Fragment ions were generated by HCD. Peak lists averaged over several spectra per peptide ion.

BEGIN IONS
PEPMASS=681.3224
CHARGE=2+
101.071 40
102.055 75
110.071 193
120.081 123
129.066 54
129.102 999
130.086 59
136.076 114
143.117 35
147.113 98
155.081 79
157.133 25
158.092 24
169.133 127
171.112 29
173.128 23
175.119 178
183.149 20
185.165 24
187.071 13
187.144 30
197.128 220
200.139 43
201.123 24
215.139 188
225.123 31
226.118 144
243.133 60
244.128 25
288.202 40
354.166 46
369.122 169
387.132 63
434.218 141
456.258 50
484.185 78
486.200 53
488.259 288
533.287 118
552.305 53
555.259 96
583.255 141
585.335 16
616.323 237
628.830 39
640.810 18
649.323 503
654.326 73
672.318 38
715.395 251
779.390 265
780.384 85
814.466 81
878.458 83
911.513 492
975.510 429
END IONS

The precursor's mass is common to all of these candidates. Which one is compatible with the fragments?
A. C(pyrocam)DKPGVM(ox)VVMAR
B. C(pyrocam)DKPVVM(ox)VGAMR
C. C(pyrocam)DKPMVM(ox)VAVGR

Option B: C(pyrocam)DKPVVM(ox)VGAMR. Per candidate, the matched b and y ions number 7 for A, 11 for B and 7 for C.

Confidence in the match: firm, 99%
Marked peaks: 649.32: precursor-CH4SO 2+, 911.51: y9-CH4SO, 975.51: y9, 488.26: y9 2+, 779.39: y7, 715.40: y7-CH4SO, 616.32: y6-CH4SO, 175.12: y1, 369.12: b3-H2O, 434.22: y4, 583.26: b5, 533.29: y5, 555.26: a5, 780.38: y7 13C, 878.46: y8, 814.47: y8-CH4SO, 484.19: b4, 387.13: b3, 552.31: y10 2+, 456.26: y9-CH4SO 2+, 672.32: precursor-H2O 2+, 158.09: y1-NH3